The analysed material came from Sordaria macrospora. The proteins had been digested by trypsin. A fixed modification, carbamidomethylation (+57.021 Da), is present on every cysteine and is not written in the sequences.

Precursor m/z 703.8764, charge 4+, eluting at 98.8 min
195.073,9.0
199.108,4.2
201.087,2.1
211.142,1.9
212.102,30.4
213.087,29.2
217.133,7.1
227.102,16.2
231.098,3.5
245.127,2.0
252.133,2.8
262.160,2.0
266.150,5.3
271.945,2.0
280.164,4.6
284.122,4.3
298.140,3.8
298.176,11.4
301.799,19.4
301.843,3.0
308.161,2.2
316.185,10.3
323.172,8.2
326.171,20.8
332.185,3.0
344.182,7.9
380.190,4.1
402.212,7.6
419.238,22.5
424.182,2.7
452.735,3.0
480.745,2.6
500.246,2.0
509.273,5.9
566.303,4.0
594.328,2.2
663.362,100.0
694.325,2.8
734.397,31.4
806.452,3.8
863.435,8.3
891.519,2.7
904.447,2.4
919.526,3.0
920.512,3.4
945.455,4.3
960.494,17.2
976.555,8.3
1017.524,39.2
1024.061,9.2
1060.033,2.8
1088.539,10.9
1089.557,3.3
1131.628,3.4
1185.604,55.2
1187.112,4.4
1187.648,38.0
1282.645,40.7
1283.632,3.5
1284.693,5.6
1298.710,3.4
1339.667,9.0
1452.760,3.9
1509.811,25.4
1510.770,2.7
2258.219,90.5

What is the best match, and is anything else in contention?
[+42.0106]-TSLPNPDNRPLLIGPPAGPEAPFPFR (99%)

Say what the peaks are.
199.108 (int PE-CO); 201.087 (int EA); 211.142 (int LP); 212.102 (int PN); 213.087 (b2-H2O); 217.133 (int PF-CO); 227.102 (int PE); 231.098 (b2); 245.127 (int PF); 252.133 (int GPP); 266.150 (int PPA); 280.164 (int SLP-H2O); 284.122 (int GPE); 298.140 (int PEA); 298.176 (int SLP); 316.185 (a3); 323.172 (int GPPA); 326.171 (b3-H2O); 332.185 (y5^2+); 344.182 (b3); 402.212 (y3-NH3); 419.238 (y3); 424.182 (int PNPD); 480.745 (y8^2+); 566.303 (y4); 663.362 (y5); 694.325 (int PNPDNR); 734.397 (y6); 863.435 (y7); 960.494 (y8); 1017.524 (y9); 1088.539 (y10); 1185.604 (y11); 1282.645 (y12); 1339.667 (y13); 1452.760 (y14); 2258.219 (y21)

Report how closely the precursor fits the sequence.
Using the theoretical m/z of 703.8750, one obtains an error of +2.0 ppm.

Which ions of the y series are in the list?
y3, y4, y5, y6, y7, y8, y9, y10, y11, y12, y13, y14 and y21.

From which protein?
Riboflavin kinase (SMACR_06141, A0A8S8ZJ28), residues 2 to 27.